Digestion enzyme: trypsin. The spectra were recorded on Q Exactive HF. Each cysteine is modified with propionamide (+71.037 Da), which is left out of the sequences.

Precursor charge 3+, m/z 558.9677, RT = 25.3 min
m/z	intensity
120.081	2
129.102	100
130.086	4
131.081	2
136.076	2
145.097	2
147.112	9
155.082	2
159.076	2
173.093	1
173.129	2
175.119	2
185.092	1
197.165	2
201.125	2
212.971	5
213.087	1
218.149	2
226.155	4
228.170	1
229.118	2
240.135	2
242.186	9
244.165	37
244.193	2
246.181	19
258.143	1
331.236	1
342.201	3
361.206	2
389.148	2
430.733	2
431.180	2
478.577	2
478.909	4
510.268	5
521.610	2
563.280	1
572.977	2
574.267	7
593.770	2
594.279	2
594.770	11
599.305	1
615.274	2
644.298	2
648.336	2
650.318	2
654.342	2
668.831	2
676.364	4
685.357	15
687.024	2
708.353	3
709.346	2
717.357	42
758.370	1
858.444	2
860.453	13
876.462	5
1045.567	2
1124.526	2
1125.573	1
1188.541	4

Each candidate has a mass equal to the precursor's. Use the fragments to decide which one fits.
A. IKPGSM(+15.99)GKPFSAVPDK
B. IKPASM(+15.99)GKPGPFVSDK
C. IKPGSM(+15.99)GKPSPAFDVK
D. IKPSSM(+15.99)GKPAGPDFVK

C

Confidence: 0.99
Fragment assignments:
| m/z | ion |
|---|---|
| 129.102 | y1-H2O |
| 717.357 | y14²⁺ |
| 246.181 | y2 |
| 685.357 | y14-CH4SO²⁺ |
| 860.453 | y8 |
| 147.112 | y1 |
| 242.186 | b2 |
| 574.267 | int. PGSM(+15.99)GK |
| 676.364 | y6 |
| 130.086 | y1-NH3 |
| 708.353 | y14-H2O²⁺ |
| 361.206 | y3 |
| 478.577 | y14³⁺ |
| 1045.567 | y10 |
| 668.831 | y13²⁺ |
| 389.148 | int. PGSM(+15.99) |
| 615.274 | int. PSPAFD |
| 120.081 | immonium F |
| 430.733 | y8²⁺ |
| 228.170 | y2-H2O |